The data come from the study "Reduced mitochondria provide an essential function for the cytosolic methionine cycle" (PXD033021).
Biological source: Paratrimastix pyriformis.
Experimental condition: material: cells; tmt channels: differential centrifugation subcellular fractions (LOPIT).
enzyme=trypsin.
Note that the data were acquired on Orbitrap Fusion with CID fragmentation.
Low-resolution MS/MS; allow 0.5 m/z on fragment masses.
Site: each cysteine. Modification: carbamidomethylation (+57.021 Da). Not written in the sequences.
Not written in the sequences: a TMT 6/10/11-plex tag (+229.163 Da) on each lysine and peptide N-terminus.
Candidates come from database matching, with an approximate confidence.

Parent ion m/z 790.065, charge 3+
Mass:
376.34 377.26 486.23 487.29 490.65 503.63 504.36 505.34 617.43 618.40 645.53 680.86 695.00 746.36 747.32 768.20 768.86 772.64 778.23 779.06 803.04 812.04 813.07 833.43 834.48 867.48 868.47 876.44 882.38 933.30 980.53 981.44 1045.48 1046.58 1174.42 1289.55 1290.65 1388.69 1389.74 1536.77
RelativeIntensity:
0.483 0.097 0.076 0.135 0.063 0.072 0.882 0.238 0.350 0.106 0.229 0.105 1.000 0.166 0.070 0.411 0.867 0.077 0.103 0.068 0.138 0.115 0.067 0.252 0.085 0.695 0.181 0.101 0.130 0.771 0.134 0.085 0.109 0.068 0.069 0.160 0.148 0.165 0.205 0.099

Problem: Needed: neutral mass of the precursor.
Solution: Applying (m/z − 1.00728) × 3 yields 2367.173 Da.

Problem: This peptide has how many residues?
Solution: It has 15 residues.

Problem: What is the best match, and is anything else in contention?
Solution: QFDDFYEDVFSELQK
P(correct): 99%

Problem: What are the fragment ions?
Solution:
b9 2+	695.00
y2	504.36
b13 2+	933.30
b12-H2O 2+	867.48
y1	376.34
b10 2+	768.20
y3	617.43
y5	833.43
b8 2+	645.53
y4	746.36
b9	1388.69
b8	1289.55
b8 iso1	1290.65
b11-H2O 2+	803.04
b2-H2O or y2-NH3	487.29
y6	980.53
b5	882.38
b11 2+	812.04
b6	1045.48
y3 iso1	618.40
b12 2+	876.44
y1 iso1	377.26
y5 iso1	834.48
y6 iso1	981.44
y2-H2O	486.23
y4 iso1	747.32
b7	1174.42
b6 iso1	1046.58
y6 2+	490.65

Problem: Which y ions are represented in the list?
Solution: y1, y2, y3, y4, y5 and y6.

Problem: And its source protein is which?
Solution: Splicing factor U2af 38 kDa subunit (PAPYR_10114, A0ABQ8UDX5), residues 128 to 142.

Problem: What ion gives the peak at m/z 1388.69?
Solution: The ion b9 accounts for m/z 1388.69: the first 9 residues (QFDDFYEDV), charge 1+.